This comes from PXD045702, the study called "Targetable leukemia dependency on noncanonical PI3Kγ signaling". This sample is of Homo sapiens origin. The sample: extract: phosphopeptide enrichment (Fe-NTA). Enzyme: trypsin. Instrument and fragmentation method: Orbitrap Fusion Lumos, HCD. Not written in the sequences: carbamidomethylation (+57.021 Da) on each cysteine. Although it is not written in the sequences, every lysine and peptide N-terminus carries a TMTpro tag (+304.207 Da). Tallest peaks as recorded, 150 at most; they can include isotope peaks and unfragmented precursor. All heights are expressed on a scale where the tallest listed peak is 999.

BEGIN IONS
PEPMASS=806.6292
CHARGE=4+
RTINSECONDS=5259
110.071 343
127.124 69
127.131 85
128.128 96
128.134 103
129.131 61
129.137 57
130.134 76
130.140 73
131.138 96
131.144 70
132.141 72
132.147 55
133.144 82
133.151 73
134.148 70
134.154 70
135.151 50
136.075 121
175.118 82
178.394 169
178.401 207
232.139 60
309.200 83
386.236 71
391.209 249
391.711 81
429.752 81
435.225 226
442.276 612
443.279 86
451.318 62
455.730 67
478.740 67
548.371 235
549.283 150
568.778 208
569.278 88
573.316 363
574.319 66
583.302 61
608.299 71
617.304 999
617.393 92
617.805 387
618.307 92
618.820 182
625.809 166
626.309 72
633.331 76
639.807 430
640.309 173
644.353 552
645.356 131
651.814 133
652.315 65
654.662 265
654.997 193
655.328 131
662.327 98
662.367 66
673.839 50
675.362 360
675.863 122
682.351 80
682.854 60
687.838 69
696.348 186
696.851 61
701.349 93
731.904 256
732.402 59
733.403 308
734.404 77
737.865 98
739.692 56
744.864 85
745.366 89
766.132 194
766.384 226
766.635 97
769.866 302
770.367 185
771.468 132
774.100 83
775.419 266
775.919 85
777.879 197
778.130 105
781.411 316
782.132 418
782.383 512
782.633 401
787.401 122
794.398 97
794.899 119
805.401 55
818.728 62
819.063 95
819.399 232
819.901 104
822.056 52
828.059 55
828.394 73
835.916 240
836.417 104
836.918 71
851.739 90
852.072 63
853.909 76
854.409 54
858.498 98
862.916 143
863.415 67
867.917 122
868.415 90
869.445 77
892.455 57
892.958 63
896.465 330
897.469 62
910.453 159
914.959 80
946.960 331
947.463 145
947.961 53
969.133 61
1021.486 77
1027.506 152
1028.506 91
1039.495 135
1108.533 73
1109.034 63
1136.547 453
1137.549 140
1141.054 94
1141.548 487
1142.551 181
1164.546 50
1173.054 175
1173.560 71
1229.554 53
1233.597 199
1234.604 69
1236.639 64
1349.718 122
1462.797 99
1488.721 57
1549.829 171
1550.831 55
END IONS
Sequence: EDLAYMNHIM(ox)VSVS(ph)PPEEHAMPIGR (0.99)
Theoretical neutral mass: 3222.4874 Da
Precursor mass error: +0.1 ppm
Bonds covered: 21 of 24
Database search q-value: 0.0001
Protein: Transcription factor ETV6 (ETV6, P41212)
Organism: Homo sapiens
Measured neutral mass: 3222.488 Da
Peak identities: imm H 110.071; reporter 127.124; reporter 127.131; reporter 128.128; reporter 128.134; reporter 129.131; reporter 129.137; reporter 130.134; reporter 130.140; reporter 131.138; reporter 131.144; reporter 132.141; reporter 132.147; reporter 133.144; reporter 133.151; reporter 134.148; reporter 134.154; reporter 135.151; imm Y 136.075; y(1) 175.118; y(2) 232.139; y(7)^2 391.209; y(7)^2 M+1 391.711; y(4) 442.276; y(4) M+1 443.279; y(8)^2 455.730; b(2) 549.283; y(10)^2 568.778; y(10)^2 M+1 569.278; y(5) 573.316; y(5) M+1 574.319; y(11)-H2O^2 608.299; y(11)^2 617.304; y(11)^2 M+1 617.805; y(11)^2 M+2 618.307; b(8)^2 639.807; b(8)^2 M+1 640.309; y(6) 644.353; y(6) M+1 645.356; y(12)-H3PO4^2 651.814; y(12)-H3PO4^2 M+1 652.315; b(3) 662.367; b(9)-NH3^2 687.838; b(9)^2 696.348; b(9)^2 M+1 696.851; y(13)-H3PO4^2 701.349; b(4) 733.403; b(4) M+1 734.404; y(14)-H3PO4^2 744.864; y(14)-H3PO4^2 M+1 745.366; b(10)^2 769.866; b(10)^2 M+1 770.367; y(7) 781.411; p-H3PO4^4 782.132; p-H3PO4^4 M+1 782.383; p-H3PO4^4 M+2 782.633; y(15)-H3PO4^2 794.398; y(15)-H3PO4^2 M+1 794.899; b(11)^2 819.399; b(11)^2 M+1 819.901; b(12)-H2O^2 853.909; b(12)-H2O^2 M+1 854.409; b(12)^2 862.916; b(12)^2 M+1 863.415; y(16)-H3PO4^2 867.917; y(16)-H3PO4^2 M+1 868.415; b(5) 896.465; b(5) M+1 897.469; y(8) 910.453; b(14)-H3PO4^2 946.960; b(14)-H3PO4^2 M+1 947.463; b(14)-H3PO4^2 M+2 947.961; y(9)-H2O 1021.486; b(6) 1027.506; b(6) M+1 1028.506; y(9) 1039.495; b(17)-H3PO4^2 1108.533; b(17)-H3PO4^2 M+1 1109.034; y(10) 1136.547; y(10) M+1 1137.549; b(7) 1141.548; b(7) M+1 1142.551; b(18)-H3PO4^2 1173.054; b(18)-H3PO4^2 M+1 1173.560; y(11) 1233.597; y(11) M+1 1234.604; y(14)-H3PO4 1488.721